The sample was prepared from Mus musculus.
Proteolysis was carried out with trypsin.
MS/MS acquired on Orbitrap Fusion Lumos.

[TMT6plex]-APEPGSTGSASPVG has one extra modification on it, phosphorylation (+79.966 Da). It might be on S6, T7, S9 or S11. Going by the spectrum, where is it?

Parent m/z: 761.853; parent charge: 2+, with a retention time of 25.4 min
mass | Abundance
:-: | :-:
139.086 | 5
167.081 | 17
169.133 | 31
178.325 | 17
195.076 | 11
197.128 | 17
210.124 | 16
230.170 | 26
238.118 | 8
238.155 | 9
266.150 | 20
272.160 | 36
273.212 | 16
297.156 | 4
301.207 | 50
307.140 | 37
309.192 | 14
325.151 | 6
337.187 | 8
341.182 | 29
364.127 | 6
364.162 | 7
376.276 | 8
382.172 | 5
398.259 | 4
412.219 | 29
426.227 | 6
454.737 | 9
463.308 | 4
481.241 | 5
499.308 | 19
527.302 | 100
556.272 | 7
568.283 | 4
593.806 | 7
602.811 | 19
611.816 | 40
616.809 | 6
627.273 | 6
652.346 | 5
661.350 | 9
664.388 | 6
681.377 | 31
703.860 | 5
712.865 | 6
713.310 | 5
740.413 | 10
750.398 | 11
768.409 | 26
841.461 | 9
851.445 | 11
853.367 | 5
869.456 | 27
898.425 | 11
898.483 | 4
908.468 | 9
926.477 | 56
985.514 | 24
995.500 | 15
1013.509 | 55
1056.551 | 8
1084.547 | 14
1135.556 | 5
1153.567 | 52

The modification lies on S11, hence [TMT6plex]-APEPGSTGSAS[Phospho]PVG. When tested against b9 at 1013.509 and b10 at 1084.547, the placement at S11 holds and the placement at S9 does not. The evidence from b7 at 869.456, b8 at 926.477 and b9 at 1013.509 fits S11 and not T7. When tested against b7 at 869.456, b8 at 926.477 and b9 at 1013.509, the placement at S11 holds and the placement at S6 does not.

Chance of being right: 0.99
Assigned peaks:
mz,ion
272.16,y3
301.21,b1
398.26,b2
527.30,b3
681.38,b5
768.41,b6
869.46,b7
926.48,b8
1013.51,b9
1084.55,b10
341.18,y4-H3PO4
412.22,y5-H3PO4
556.27,y7-H3PO4
898.43,y11-H3PO4
750.40,b6-H2O
851.45,b7-H2O
908.47,b8-H2O
995.50,b9-H2O
1153.57,b11-H3PO4
273.21,a1
499.31,a3
740.41,a6
841.46,a7
898.48,a8
985.51,a9
1056.55,a10
712.87,precursor-H3PO4²⁺
169.13,PV-CO internal
197.13,PV internal
364.13,S[Phospho]PV internal
230.17,intact tag